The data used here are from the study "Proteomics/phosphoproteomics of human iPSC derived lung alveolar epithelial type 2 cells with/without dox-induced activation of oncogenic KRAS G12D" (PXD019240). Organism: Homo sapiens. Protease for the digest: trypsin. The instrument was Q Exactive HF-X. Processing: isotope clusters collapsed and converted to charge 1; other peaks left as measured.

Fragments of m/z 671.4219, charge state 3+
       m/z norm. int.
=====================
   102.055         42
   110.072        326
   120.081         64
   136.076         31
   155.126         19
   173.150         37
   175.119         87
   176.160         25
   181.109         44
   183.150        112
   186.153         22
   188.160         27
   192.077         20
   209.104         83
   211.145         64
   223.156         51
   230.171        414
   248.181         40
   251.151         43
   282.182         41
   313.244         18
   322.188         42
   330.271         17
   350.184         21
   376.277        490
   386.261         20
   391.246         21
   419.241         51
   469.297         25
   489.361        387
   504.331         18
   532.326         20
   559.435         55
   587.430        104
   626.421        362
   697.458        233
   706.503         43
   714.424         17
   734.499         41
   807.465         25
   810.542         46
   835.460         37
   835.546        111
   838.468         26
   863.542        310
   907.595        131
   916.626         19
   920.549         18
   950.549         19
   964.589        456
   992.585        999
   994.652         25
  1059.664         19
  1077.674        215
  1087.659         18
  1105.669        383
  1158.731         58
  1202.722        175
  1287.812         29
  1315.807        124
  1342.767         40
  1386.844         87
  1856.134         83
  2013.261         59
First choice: (+229.16)-K(+229.16)FEEIPIAHIK(+229.16)
Confidence: very strong, 99%
Competing matches: -
Modifications: a TMT 6/10/11-plex tag on the N-terminus, a TMT 6/10/11-plex tag on K1 and a TMT 6/10/11-plex tag on K11 | Molecular formula: C87[13C]12H161N18[15N]3O22 | Mass error: +0.0 ppm | Bond coverage: 10 of 10 | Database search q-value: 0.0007 | Protein match: Small ribosomal subunit protein uS11m (MRPS11, P82912) | Order taken from the database: none
What each peak is: 376.277 y1, 489.361 y2, 626.421 y3, 697.458 y4, 810.542 y5, 907.595 y6, 587.430 b1, 734.499 b2, 863.542 b3, 992.585 b4, 1105.669 b5, 1202.722 b6, 1315.807 b7, 1386.844 b8, 1087.659 b5-H2O, 559.435 a1, 706.503 a2, 835.546 a3, 964.589 a4, 1077.674 a5, 1287.812 a7, 181.109 int(AH-CO), 183.150 int(IP-CO), 209.104 int(AH), 211.145 int(IP), 223.156 int(HI-CO), 251.151 int(HI), 282.182 int(PIA), 322.188 int(IAH), 419.241 int(PIAH), 532.326 int(PIAHI), 102.055 imm E, 110.072 imm H, 120.081 imm F, 230.171 whole tag